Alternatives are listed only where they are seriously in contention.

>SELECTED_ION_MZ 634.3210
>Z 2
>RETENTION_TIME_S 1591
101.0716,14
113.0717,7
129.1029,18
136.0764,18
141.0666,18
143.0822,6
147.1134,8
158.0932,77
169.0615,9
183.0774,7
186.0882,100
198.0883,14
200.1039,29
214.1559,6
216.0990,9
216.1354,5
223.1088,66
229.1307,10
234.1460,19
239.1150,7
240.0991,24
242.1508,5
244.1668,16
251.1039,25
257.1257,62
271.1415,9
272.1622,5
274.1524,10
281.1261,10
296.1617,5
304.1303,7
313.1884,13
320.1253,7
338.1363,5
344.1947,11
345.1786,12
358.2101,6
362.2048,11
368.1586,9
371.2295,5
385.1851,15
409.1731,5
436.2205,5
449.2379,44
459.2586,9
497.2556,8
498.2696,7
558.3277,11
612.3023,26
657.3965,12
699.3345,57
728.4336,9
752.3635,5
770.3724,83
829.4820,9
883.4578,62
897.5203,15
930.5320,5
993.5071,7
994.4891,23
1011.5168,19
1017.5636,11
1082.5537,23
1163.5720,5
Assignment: NAAQLASYSQSK
Probability correct: 0.99
Other candidates: -
Elemental formula: C53H86N16O20
Precursor mass error: +5.5 ppm
Protein match: Mitochondrial 2-oxoglutarate/malate carrier protein (SLC25A11, Q02978)
Protein's organism: Homo sapiens
Explained peaks:
101.0716	Q immonium
129.1029	y1-H2O
136.0764	Y immonium
143.0822	internal AA
147.1134	y1
158.0932	a2
169.0615	b2-NH3
186.0882	b2
198.0883	internal SQ-H2O
200.1039	internal AQ
214.1559	internal QL-CO
216.0990	internal SQ
216.1354	y2-H2O
229.1307	a3
234.1460	y2
239.1150	b3-H2O
240.0991	b3-NH3
242.1508	internal QL
257.1257	b3
271.1415	internal AAQ
272.1622	internal LAS
313.1884	internal AQL
344.1947	y3-H2O
345.1786	y3-NH3
362.2048	y3
368.1586	b4-NH3
385.1851	b4
409.1731	internal ASYS
449.2379	y4
497.2556	y9-H2O 2+
498.2696	b5
612.3023	y5
699.3345	y6
752.3635	y7-H2O
770.3724	y7
883.4578	y8
993.5071	y9-H2O
994.4891	y9-NH3
1011.5168	y9
1082.5537	y10
Probable second peptide in the scan: SYSTTAVVTNPK (2+, m/z 634.33): y2 244.1668, b2 251.1039, b3 338.1363, y3 358.2101, y4 459.2586, y5 558.3277, y6 657.3965, y7 728.4336, y8 829.4820, y9 930.5320, y10 1017.5636

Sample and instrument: Sample origin: Homo sapiens. Fragment ions were generated by HCD.